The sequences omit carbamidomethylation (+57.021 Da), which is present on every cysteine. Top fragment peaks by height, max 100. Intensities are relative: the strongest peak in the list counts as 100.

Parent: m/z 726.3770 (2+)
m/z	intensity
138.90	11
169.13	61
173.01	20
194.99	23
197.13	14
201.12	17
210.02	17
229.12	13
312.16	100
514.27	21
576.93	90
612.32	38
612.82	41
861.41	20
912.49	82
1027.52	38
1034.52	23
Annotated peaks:
  514.27 y5
  912.49 y9
  1027.52 y10
  612.32 y12 2+
  229.12 b2
  201.12 a2
  312.16 int. PVD
  612.82 y12 2+ iso1
Rank 1: EVPVDPSTLGPNAR (fairly high)
PTMs: none | Theoretical neutral mass: 1450.7416 Da | Bonds covered: 4 of 13 | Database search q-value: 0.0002 | From protein: glutamate synthase (ferredoxin) (glsF, B8CE01) | Location: 192-205 | Precursor neutral mass: 1450.739 Da

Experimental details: Sample conditions: organism: Thalassiosira pseudonana; strain: CCMP1335; material: whole cells; treatment: zinc added (no cobalt); time: log phase; medium: EDTA-buffered trace metal seawater medium. Enzymatic digestion was performed using trypsin. The spectra were recorded on Q Exactive.